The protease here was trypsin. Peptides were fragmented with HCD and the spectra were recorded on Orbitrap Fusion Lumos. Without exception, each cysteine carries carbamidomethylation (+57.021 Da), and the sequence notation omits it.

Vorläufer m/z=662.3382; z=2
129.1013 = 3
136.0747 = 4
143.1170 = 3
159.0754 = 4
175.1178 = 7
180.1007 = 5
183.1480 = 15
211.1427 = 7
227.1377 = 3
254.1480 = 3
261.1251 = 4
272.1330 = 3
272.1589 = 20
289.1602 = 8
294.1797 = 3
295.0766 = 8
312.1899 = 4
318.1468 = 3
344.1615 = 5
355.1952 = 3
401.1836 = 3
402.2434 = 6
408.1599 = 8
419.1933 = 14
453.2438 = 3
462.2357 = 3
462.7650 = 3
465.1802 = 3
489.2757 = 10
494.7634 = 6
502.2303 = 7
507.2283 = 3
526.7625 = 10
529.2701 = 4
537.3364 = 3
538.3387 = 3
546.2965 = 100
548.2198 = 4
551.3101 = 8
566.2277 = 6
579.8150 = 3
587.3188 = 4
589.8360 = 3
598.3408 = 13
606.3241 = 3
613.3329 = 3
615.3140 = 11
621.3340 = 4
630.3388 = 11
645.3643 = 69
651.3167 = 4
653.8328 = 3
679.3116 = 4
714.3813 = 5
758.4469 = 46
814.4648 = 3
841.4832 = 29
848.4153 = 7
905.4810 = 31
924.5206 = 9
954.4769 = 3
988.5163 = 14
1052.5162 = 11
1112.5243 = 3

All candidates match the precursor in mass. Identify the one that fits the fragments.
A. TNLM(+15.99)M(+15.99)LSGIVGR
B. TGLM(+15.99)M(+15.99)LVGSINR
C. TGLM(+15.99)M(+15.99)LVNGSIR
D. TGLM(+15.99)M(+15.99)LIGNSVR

Answer: B
b and y ions with a match: 1 for A, 16 for B, 13 for C and 12 for D.

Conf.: confident, 99%
Matched peaks: 175.1178 y1, 289.1602 y2, 402.2434 y3, 489.2757 y4, 546.2965 y5, 645.3643 y6, 758.4469 y7, 905.4810 y8, 453.2438 y8^2, 1052.5162 y9, 526.7625 y9^2, 159.0754 b2, 272.1589 b3, 419.1933 b4, 566.2277 b5, 679.3116 b6, 272.1330 y2-17, 529.2701 y5-17, 841.4832 y8-64, 988.5163 y9-64, 494.7634 y9-64^2, 254.1480 b3-18, 355.1952 b4-64, 401.1836 b4-18, 502.2303 b5-64, 548.2198 b5-18, 615.3140 b6-64, 714.3813 b7-64, 651.3167 a6, 630.3388 prec-64^2, 261.1251 LM(+15.99) internal, 295.0766 M(+15.99)M(+15.99) internal, 318.1468 GLM(+15.99) internal, 408.1599 LM(+15.99)M(+15.99) internal, 465.1802 GLM(+15.99)M(+15.99) internal, 507.2283 M(+15.99)M(+15.99)LV internal